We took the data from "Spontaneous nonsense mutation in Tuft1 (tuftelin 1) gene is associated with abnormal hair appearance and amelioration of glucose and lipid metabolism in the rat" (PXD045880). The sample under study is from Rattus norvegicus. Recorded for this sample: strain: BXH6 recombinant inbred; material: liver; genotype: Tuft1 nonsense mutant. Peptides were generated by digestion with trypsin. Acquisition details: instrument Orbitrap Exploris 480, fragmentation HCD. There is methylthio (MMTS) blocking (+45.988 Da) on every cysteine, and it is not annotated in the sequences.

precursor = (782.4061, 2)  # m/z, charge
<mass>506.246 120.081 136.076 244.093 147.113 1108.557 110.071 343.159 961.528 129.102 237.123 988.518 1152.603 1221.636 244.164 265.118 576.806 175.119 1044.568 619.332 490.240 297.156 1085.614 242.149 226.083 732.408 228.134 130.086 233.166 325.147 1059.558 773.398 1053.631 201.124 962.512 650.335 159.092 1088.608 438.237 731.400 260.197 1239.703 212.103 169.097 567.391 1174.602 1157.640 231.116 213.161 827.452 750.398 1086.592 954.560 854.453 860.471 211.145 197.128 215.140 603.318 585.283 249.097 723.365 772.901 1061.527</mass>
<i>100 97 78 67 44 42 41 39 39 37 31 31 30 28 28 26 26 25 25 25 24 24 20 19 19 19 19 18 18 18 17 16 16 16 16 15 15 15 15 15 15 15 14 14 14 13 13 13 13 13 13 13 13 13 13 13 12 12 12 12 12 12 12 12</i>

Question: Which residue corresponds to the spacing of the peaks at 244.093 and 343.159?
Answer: That is a gap of 99.066, so it matches valine (V) (residue mass 99.068).

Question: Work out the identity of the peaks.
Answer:
- y1 +K, 147.11
- y2 +I, 260.20
- y4 +PC, 506.25
- y5 +L, 619.33
- y6 +I, 732.41
- y7 +Q, 860.47
- y8 +T, 961.53
- y9 +M(+15.99), 1108.56
- y10 +I, 1221.64
- b2 +EN, 244.09
- b3 +V, 343.16
- y1-H2O, 129.10
- y1-NH3, 130.09
- y10-CH4SO, 1157.64
- b2-H2O, 226.08
- b3-H2O, 325.15
- b4-H2O, 438.24
- p-CH4SO^2+, 750.40
- p-H2O^2+, 773.40

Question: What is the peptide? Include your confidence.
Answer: ENVIM(+15.99)TQILPCIK
Confidence in the match: 99%

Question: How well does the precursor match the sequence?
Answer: Calc. m/z 782.4008, error +6.8 ppm.